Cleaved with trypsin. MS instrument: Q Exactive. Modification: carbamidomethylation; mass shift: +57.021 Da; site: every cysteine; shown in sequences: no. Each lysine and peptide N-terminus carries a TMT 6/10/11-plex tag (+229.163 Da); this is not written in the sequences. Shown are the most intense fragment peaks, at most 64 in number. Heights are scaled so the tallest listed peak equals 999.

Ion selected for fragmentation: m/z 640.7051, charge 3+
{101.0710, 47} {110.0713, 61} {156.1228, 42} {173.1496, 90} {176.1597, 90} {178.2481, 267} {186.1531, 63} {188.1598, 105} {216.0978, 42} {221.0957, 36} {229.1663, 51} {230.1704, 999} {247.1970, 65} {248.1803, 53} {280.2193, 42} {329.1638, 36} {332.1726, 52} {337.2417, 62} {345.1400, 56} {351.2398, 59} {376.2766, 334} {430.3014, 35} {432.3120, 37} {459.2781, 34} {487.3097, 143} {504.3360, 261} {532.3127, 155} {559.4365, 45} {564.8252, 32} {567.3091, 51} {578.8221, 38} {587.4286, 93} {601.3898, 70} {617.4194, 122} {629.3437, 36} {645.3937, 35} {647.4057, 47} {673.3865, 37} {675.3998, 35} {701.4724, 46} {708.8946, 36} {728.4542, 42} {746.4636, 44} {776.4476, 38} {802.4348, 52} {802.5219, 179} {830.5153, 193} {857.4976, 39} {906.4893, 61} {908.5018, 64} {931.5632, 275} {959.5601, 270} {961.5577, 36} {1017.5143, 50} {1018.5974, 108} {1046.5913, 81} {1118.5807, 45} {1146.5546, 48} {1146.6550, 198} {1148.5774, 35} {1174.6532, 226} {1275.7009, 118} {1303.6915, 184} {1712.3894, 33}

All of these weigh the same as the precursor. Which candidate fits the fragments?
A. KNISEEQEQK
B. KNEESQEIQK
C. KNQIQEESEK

Option: B; peptide: KNEESQEIQK.

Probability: 99%
Ions assigned:
m/z 230.1704: tag ion
m/z 376.2766: y1
m/z 931.5632: a4
m/z 959.5601: b4
m/z 504.3360: y2
m/z 1174.6532: b6
m/z 1146.6550: a6
m/z 830.5153: b3
m/z 1303.6915: b7
m/z 802.5219: a3
m/z 487.3097: y2-17
m/z 617.4194: y3
m/z 1275.7009: a7
m/z 1018.5974: a5
m/z 587.4286: b1
m/z 1046.5913: b5
m/z 351.2398: b2^2+
m/z 345.1400: int(ESQ)
m/z 101.0710: imm(Q)
m/z 701.4724: b2
m/z 559.4365: a1
m/z 746.4636: y4
m/z 728.4542: y4-18
m/z 857.4976: y5-17
m/z 578.8221: b6-18^2+
m/z 708.8946: b8^2+
m/z 961.5577: y6